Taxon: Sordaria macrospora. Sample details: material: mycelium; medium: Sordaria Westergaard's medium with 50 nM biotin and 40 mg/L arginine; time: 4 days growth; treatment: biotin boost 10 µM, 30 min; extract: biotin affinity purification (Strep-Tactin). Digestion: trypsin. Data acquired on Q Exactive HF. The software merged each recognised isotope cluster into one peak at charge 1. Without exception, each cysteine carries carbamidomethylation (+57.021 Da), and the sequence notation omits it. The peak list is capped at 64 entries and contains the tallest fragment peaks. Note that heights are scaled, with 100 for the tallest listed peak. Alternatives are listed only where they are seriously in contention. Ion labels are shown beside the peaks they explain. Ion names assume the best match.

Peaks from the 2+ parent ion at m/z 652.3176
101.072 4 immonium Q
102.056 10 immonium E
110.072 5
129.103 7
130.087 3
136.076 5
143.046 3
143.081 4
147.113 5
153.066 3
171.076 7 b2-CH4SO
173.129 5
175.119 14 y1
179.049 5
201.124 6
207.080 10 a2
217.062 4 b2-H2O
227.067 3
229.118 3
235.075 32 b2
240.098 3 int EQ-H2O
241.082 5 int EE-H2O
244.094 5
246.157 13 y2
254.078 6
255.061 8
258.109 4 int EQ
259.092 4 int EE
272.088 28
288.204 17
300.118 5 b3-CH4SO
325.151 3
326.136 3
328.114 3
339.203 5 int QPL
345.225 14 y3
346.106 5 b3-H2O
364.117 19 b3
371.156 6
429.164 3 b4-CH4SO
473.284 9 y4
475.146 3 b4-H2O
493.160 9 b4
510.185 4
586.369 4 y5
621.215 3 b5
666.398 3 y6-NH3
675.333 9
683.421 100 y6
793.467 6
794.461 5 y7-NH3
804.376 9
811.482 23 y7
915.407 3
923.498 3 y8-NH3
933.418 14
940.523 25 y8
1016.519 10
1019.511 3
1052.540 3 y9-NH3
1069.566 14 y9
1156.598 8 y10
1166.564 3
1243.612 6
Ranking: {"M[Oxidation]SEEQPLQVAR": "confident"}
Mods: oxidation on M1
Molecular formula: C53H90N16O20S
Mass error: -2.4 ppm
Matched intensity: 65%
Bond coverage: 10 of 10
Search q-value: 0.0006
Protein: 26S proteasome regulatory subunit 7 homolog (SMACR_00604, A0A8S8ZNW1)
Observed mass: 1302.621 Da